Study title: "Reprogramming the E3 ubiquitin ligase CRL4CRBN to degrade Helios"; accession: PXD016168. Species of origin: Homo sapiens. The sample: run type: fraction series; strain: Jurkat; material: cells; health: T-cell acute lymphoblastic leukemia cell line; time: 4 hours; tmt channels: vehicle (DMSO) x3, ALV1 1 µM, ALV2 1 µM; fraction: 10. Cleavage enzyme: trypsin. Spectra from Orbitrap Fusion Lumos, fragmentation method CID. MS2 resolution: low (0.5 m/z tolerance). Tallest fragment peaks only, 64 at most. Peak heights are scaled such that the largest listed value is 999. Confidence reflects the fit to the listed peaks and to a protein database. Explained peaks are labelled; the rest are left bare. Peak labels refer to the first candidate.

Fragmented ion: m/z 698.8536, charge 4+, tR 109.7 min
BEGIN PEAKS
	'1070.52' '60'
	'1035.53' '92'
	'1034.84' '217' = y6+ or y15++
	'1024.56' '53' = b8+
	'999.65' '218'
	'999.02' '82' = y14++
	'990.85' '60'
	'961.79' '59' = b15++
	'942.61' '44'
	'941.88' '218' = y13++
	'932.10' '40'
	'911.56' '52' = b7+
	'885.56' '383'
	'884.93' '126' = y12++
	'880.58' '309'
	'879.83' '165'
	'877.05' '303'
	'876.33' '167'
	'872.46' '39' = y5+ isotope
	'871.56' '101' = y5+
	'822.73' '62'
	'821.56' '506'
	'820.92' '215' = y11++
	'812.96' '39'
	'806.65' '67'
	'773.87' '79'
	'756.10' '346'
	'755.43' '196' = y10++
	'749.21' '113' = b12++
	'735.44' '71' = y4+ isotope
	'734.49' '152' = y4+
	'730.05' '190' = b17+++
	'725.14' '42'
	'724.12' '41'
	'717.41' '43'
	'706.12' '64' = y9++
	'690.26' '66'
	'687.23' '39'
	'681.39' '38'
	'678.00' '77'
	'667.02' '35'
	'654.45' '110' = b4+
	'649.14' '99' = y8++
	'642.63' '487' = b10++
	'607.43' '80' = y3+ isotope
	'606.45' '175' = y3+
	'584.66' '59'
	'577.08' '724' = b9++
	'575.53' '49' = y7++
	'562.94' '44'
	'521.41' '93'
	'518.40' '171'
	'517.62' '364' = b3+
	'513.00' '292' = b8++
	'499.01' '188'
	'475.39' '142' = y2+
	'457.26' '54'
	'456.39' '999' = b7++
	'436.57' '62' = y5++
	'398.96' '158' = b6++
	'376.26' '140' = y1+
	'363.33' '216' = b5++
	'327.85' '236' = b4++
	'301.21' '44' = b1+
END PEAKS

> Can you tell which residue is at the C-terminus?
Residue: lysine (K).

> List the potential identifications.
* (tmt)-ASEHAADIQMVNFDYHQMVK(tmt) (confidence 99%)

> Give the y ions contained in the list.
y1, y2, y3, y4, y5, y7, y8, y9, y10, y11, y12, y13 and y14.

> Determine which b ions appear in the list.
b1, b3, b4, b5, b6, b7, b8, b9, b10, b12, b15 and b17.

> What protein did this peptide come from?
Synaptojanin-1 (SYNJ1, O43426), residues 321 to 340.

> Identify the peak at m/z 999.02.
m/z 999.02 is labelled y14++, which refers to the last 14 residues (DIQMVNFDYHQMVK), charge 2+.